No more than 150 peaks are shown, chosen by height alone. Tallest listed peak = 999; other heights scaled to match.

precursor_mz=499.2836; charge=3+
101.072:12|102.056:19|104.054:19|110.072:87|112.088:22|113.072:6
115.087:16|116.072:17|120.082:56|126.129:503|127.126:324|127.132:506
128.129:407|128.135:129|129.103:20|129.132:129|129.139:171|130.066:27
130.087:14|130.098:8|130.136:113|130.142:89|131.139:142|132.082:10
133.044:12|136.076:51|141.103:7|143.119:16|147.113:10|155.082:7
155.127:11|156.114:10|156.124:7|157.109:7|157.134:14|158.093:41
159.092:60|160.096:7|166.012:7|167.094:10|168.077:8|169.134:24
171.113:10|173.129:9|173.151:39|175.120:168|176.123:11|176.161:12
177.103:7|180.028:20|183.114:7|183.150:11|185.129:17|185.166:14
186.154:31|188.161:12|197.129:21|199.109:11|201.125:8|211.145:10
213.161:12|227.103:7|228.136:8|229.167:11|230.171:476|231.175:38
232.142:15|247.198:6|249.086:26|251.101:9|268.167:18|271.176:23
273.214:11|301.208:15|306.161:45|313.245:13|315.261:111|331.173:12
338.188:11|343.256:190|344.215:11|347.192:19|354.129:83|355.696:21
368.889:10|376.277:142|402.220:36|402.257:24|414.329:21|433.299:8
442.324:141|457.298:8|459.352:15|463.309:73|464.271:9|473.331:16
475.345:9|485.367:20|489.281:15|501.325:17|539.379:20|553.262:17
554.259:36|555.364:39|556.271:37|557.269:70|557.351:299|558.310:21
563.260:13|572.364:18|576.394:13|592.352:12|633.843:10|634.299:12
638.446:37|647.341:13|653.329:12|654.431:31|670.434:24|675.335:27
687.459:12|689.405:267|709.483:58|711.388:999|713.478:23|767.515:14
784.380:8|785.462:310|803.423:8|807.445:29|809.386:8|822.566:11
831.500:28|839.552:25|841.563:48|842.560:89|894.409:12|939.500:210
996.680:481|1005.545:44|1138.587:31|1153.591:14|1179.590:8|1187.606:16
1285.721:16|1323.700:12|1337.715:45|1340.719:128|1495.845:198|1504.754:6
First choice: [+229.1629]-IVDIDPESK[+229.1629], carrying a sodium ion in place of a proton (+21.982 Da) at an undetermined site [90%]
From protein: DUF5666 domain-containing protein (H16_A0496, Q0KEC5); Protein positions: 44-52; Precursor neutral mass: 1494.829 Da
Peak labels:
- 102.056: imm. E
- 126.129: tag reporter
- 127.126: tag reporter
- 127.132: tag reporter
- 128.129: tag reporter
- 128.135: tag reporter
- 129.132: tag reporter
- 129.139: tag reporter
- 130.136: tag reporter
- 130.142: tag reporter
- 131.139: tag reporter
- 230.171: intact tag
- 231.175: intact tag M+1
- 315.261: a1
- 343.256: b1
- 376.277: y1
- 414.329: a2
- 442.324: b2
- 463.309: y2
- 557.351: b3
- 592.352: y3
- 670.434: b4
- 689.405: y4
- 807.445: b5
- 809.386: y5-NH3
- 939.500: y6
- 1153.591: y8
- 1495.845: precursor

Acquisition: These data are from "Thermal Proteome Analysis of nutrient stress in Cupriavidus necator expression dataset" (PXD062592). Taxon: Cupriavidus necator H16. Recorded for this sample: strain: H16; material: cells. Digestion was done with trypsin. The instrument in this experiment was Q Exactive. Fragments with a clear isotope pattern were recalculated as singly charged ions.